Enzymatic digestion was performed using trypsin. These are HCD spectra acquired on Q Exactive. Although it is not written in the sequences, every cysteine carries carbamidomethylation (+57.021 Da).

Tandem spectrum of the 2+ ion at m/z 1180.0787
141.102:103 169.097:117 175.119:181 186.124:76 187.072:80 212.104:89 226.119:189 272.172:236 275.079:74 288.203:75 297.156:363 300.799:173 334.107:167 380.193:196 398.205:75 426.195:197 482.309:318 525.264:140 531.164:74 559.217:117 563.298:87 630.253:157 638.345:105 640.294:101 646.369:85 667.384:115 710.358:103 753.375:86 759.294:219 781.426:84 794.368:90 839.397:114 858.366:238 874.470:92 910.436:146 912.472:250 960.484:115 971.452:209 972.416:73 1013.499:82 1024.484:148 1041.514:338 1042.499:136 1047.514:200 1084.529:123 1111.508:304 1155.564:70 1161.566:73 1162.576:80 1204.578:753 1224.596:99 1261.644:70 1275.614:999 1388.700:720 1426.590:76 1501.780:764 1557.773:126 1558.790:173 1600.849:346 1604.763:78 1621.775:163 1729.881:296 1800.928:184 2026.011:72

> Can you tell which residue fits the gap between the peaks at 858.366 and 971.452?
Observed 113.086, residue mass 113.084, matched to leucine or isoleucine (L/I).

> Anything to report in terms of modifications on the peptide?
Yes, modified as follows: oxidation on M2.

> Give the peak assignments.
175.119 y1
226.119 internal PQ
272.172 y2
297.156 internal PQA
334.107 b3
426.195 internal PQAE
482.309 y4
525.264 internal PQAEV
559.217 b5
630.253 b6
667.384 y6
759.294 b7
781.426 y7
794.368 b8-CH4SO
858.366 b8
912.472 y8
971.452 b9
1024.484 y9-NH3
1041.514 y9
1084.529 b10
1155.564 b11
1204.578 y10
1275.614 y11
1388.700 y12
1501.780 y13
1600.849 y14
1729.881 y15
1800.928 y16

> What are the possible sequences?
AM(+15.99)DPQAEVLLAYEMNGQPLPR
Certainty: 0.99

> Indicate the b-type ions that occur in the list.
b3, b5, b6, b7, b8, b9, b10 and b11.